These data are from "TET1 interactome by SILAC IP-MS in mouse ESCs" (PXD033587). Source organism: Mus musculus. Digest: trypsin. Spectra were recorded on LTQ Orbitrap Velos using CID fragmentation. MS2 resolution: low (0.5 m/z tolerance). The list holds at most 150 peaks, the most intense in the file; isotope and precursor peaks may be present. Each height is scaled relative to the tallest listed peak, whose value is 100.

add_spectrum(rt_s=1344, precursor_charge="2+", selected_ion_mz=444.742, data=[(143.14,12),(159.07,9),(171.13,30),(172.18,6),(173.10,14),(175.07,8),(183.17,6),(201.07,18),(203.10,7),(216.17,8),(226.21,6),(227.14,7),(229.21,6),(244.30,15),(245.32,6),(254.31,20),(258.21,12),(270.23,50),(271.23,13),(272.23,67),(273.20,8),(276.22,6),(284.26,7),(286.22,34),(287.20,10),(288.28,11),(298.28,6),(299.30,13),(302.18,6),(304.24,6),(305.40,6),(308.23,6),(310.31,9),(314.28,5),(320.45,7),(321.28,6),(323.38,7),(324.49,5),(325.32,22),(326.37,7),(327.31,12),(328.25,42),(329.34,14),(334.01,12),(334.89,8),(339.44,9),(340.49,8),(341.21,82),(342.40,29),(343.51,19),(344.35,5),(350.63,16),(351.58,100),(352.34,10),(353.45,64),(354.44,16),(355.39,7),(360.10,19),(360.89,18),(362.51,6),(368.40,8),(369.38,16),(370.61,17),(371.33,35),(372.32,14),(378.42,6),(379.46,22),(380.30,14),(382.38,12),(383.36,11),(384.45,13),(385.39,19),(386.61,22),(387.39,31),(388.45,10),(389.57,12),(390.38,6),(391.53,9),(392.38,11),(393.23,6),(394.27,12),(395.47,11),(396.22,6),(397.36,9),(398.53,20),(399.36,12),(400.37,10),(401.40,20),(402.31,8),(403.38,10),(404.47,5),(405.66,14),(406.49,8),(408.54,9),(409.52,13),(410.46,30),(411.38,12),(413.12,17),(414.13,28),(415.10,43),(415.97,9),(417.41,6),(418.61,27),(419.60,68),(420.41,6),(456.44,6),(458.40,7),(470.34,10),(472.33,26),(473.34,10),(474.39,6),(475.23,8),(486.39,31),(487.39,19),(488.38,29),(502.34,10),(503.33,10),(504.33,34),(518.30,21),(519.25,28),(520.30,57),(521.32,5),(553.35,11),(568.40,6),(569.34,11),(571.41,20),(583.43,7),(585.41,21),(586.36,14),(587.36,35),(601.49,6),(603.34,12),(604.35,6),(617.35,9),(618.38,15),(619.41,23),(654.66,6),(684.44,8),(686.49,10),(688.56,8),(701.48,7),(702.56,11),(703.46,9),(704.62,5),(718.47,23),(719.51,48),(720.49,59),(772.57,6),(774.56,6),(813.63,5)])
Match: ERFSPPR
P(correct): 30%
Could also be: SLSISESR(+10.01) - 25%
Precursor neutral mass: 887.469 Da
Peak labels for the first candidate:
y1	175.07
a2	258.21
y2	272.23
b2	286.22
y3	369.38
y4	456.44
b4	520.30
b4 13C	521.32
y5	603.34
y5 13C	604.35
b5	617.35